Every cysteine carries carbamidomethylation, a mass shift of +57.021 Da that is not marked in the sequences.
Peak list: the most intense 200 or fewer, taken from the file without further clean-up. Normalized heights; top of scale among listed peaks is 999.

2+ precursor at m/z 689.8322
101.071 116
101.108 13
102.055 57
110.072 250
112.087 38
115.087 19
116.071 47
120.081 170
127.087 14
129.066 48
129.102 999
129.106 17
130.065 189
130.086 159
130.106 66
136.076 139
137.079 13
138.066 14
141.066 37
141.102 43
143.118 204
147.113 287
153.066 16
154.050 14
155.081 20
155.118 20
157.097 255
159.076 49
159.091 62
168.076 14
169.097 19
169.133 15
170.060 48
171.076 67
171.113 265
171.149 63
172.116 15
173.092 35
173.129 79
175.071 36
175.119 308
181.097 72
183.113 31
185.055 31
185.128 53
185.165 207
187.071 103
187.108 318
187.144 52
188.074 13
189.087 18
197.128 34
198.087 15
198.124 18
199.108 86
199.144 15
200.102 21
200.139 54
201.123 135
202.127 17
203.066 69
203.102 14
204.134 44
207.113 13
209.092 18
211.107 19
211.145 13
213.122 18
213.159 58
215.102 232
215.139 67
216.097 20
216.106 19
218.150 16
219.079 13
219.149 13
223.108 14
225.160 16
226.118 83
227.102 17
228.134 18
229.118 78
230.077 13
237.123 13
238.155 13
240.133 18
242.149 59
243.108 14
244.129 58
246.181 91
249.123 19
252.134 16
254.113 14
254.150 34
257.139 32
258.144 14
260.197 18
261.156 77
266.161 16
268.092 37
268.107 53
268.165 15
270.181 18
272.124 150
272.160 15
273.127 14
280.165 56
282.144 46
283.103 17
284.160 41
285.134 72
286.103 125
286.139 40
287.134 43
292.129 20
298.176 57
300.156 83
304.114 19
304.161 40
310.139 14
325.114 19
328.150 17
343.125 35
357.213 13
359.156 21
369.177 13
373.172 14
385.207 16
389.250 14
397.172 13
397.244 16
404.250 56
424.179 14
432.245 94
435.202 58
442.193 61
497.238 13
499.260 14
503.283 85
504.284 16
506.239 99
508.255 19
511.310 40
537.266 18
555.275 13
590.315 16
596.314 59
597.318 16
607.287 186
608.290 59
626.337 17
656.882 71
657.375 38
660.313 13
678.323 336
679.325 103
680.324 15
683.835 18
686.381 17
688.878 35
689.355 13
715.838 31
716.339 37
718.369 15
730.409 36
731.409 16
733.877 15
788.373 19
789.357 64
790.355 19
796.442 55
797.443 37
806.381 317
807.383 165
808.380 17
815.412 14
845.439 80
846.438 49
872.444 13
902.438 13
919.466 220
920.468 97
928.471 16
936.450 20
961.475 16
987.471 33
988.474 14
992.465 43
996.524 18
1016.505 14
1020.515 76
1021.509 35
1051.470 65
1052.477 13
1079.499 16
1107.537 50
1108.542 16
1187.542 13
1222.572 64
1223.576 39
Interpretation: GVDSTLQATAMER - confident
PTMs: none
Precursor mass error: -4.3 ppm
Bond coverage: 11 of 12
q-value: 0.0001
Protein: Phenylalanine--tRNA ligase beta subunit (pheT, B6EN07)
Protein positions: 363-375
Order taken from the database: G1-V2
Fragment assignments: 175.119 y1; 304.161 y2; 435.202 y3; 506.239 y4; 607.287 y5; 678.323 y6; 806.381 y7; 919.466 y8; 1020.515 y9; 1107.537 y10; 1222.572 y11; 157.097 b2; 272.124 b3; 359.156 b4; 287.134 y2-NH3; 660.313 y6-H2O; 788.373 y7-H2O; 789.357 y7-NH3; 902.438 y8-NH3; 254.113 b3-H2O; 442.193 b5-H2O; 555.275 b6-H2O; 129.102 a2; 244.129 a3; 286.103 internal DST-H2O; 304.114 internal DST; 101.071 Imm-Q; 102.055 Imm-E; 112.087 Imm-R-NH3; 273.127 b3 13C; 608.290 y5 13C; 679.325 y6 13C; 680.324 y6 13C2; 790.355 y7-NH3 13C; 807.383 y7 13C; 808.380 y7 13C2; 920.468 y8 13C; 1021.509 y9 13C; 1108.542 y10 13C; 1223.576 y11 13C

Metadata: The specimen is from Aliivibrio salmonicida LFI1238. The sample: strain: LFI1238; medium: minimal medium with 1% beta-chitin as sole carbon source; time: mid-exponential phase. Digestion of the proteins employed trypsin. Spectra were recorded on Q Exactive using HCD fragmentation.